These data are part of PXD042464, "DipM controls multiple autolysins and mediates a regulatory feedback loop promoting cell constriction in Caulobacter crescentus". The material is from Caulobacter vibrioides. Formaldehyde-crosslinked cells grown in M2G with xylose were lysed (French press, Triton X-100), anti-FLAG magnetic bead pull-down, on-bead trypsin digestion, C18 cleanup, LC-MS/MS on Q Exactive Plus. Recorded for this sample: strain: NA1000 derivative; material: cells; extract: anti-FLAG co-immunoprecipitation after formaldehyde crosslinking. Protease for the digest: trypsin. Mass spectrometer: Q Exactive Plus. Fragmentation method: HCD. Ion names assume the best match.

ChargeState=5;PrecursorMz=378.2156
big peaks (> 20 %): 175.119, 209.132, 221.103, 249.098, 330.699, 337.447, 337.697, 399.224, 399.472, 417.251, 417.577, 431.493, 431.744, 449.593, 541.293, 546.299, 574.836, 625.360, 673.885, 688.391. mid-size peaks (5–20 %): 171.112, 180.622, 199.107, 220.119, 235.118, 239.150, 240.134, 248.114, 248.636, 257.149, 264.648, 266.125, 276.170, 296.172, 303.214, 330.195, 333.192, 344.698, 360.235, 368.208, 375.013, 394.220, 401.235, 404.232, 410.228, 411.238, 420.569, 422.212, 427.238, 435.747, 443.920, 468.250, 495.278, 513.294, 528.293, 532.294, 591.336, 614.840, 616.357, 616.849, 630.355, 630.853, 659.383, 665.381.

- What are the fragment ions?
  175.12: y1
303.21: y2
360.24: y3
180.62: y3++
209.13: y4++
546.30: y5
659.38: y6
330.20: y6++
574.84: y10++
625.36: y11++
673.89: y12++
449.59: y12+++
495.28: y13+++
276.17: b2
404.23: b3
541.29: b4
614.84: b10++
410.23: b10+++
528.29: y5-H2O
264.65: y5-H2O++
616.36: y11-H2O++
616.85: y11-NH3++
513.29: a4
171.11: internal PT-CO
199.11: internal PT
235.12: internal HP
266.13: internal QH
394.22: internal KQH
688.39: internal PTVRPH

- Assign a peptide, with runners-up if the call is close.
  FKQHPTVRPHLEGGKR, 99%

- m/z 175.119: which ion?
  m/z 175.119, ion y1, the last residue (R), charge 1+.